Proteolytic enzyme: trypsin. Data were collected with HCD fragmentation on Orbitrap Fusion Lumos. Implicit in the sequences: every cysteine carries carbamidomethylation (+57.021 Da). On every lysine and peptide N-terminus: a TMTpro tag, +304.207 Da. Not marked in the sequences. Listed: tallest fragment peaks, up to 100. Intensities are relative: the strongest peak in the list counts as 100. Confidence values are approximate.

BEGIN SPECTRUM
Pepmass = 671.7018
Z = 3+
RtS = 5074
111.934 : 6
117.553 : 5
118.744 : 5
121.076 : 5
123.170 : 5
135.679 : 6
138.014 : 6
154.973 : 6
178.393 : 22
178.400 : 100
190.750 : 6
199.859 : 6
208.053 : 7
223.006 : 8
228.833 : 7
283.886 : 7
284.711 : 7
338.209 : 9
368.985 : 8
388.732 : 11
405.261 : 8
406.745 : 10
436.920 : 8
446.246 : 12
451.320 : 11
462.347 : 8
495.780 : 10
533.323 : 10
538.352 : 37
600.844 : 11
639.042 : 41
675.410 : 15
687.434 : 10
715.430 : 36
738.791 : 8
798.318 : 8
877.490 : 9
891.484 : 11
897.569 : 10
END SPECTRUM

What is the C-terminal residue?
That is lysine (K).

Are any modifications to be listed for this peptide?
Yes, as follows: phosphorylation on S3.

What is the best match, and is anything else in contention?
LDS[Phospho]LPLVDTHSK 99%

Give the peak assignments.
{"y(3)^2": 338.21, "y(4)^2": 388.73, "y(5)^2": 446.25, "y(1)": 451.32, "y(6)^2": 495.78, "b(2)": 533.32, "y(2)": 538.35, "y(8)^2": 600.84, "prec-H3PO4^3": 639.04, "y(3)": 675.41, "b(4)-H3PO4": 715.43, "y(5)": 891.48}

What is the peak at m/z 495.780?
The ion at m/z 495.780 is y(6)^2, corresponding to the last 6 residues (VDTHSK), charge 2+.

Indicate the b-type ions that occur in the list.
b2.

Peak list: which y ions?
y1, y2, y3, y4, y5, y6 and y8.